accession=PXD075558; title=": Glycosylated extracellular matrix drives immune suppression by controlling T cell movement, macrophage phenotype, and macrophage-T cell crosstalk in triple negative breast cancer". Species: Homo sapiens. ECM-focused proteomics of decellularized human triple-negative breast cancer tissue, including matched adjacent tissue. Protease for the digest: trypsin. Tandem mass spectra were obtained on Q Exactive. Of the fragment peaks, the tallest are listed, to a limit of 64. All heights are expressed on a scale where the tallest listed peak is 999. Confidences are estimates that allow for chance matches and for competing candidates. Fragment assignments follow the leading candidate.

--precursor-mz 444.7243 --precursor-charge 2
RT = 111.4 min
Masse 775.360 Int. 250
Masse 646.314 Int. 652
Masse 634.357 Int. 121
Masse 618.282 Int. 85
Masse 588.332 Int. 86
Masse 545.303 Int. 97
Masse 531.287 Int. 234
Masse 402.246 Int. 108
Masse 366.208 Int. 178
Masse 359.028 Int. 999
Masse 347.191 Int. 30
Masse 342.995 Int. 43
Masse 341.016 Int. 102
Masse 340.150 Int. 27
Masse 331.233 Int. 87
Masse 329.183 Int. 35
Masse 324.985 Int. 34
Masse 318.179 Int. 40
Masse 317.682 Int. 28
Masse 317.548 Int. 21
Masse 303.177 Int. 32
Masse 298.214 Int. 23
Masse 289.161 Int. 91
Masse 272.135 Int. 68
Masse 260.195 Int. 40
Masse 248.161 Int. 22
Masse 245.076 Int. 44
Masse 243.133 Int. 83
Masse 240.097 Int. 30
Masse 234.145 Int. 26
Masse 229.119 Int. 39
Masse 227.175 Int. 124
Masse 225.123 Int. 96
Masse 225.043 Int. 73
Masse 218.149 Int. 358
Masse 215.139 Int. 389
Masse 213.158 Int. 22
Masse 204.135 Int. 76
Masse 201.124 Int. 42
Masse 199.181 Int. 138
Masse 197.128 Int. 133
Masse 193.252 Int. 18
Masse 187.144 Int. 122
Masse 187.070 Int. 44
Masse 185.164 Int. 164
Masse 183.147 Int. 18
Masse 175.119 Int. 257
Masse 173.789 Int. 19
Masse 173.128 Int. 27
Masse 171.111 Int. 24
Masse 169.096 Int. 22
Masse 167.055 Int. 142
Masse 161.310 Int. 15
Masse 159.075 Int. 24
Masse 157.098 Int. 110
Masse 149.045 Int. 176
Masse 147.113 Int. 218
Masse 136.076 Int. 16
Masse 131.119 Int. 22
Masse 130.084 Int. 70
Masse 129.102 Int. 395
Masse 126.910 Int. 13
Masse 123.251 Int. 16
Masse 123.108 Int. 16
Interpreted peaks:
m/z 175.12: y1 +R
m/z 289.16: y2 +N
m/z 402.25: y3 +L
m/z 531.29: y4 +E
m/z 646.31: y5 +D
m/z 775.36: y6 +E
m/z 243.13: b2 +LE
m/z 272.14: y2-NH3
m/z 225.12: b2-H2O
m/z 340.15: b3-H2O
m/z 215.14: a2
Sequences that fit:
1) LEDELNR (probable)
2) IEDELNR (outside chance)
Theoretical neutral mass: 887.4349 Da
Explained intensity: 32%
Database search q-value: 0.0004